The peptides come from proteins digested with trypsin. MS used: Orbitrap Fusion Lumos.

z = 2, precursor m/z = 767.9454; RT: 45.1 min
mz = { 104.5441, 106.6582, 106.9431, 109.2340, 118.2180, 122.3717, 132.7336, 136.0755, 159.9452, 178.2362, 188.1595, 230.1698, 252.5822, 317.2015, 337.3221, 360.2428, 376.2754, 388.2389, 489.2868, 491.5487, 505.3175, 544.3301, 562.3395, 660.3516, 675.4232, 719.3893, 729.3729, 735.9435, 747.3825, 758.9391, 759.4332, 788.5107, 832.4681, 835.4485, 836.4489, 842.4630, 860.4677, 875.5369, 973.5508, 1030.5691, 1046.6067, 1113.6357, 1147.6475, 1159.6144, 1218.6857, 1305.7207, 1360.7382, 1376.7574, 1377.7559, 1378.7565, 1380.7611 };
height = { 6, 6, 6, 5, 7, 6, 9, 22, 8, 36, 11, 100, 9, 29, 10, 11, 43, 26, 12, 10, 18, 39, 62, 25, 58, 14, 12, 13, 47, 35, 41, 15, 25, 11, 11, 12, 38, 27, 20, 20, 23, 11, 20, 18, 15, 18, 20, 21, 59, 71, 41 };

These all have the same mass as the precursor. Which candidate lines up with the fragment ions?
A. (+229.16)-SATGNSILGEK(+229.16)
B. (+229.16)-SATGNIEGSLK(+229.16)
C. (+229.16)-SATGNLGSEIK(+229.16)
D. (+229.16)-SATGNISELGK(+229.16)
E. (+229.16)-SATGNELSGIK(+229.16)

Candidate A: (+229.16)-SATGNSILGEK(+229.16).

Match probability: 99%
Explained peaks:
m/z 376.2754: y1
m/z 505.3175: y2
m/z 562.3395: y3
m/z 675.4232: y4
m/z 788.5107: y5
m/z 875.5369: y6
m/z 1046.6067: y8
m/z 1147.6475: y9
m/z 1218.6857: y10
m/z 317.2015: b1
m/z 388.2389: b2
m/z 489.2868: b3
m/z 660.3516: b5
m/z 747.3825: b6
m/z 860.4677: b7
m/z 973.5508: b8
m/z 1030.5691: b9
m/z 1159.6144: b10
m/z 544.3301: y3-18
m/z 729.3729: b6-18
m/z 842.4630: b7-18
m/z 360.2428: a2
m/z 719.3893: a6
m/z 832.4681: a7
m/z 758.9391: prec-18^2
m/z 759.4332: prec-17^2
m/z 230.1698: intact tag